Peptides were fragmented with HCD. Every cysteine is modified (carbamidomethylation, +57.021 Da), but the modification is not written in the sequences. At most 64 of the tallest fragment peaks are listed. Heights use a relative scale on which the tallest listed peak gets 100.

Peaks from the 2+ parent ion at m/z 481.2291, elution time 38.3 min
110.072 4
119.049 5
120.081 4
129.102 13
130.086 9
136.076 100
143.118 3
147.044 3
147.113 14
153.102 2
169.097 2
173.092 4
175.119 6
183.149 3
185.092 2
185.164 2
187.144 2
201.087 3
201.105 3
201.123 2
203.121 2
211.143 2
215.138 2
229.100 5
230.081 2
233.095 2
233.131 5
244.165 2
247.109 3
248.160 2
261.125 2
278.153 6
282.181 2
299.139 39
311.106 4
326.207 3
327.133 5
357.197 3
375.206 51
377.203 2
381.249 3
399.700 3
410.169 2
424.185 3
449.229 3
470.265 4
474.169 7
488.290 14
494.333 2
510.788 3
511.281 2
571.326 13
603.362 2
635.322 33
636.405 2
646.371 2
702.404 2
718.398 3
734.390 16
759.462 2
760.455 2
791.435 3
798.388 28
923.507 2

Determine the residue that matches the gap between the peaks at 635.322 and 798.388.
Observed 163.066, residue mass 163.063, matched to tyrosine (Y).

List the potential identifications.
YYM[Oxidation]LPMK
Chance of being right: 99%
Alternatives: none found

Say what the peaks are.
ion	m/z
y1	147.113
y2	278.153
y3	375.206
y4	488.290
y5	635.322
y6	798.388
y6^2+	399.700
b2	327.133
b3	474.169
y1-H2O	129.102
y1-NH3	130.086
y2-NH3	261.125
y3-H2O	357.197
y5-CH4SO	571.326
y6-CH4SO	734.390
b3-CH4SO	410.169
a2	299.139
p-CH4SO^2+	449.229
int(LP-CO)	183.149
int(PM-CO)	201.105
int(LP)	211.143
int(PM)	229.100
int(YM[Oxidation])	311.106
Y immonium	136.076

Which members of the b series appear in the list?
b2 and b3.

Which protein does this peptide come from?
Large ribosomal subunit protein uL4m (MRPL4, Q9BYD3), residues 162 to 168.

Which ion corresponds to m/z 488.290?
What appears at m/z 488.290 is y4, namely the last 4 residues (LPMK), charge 1+.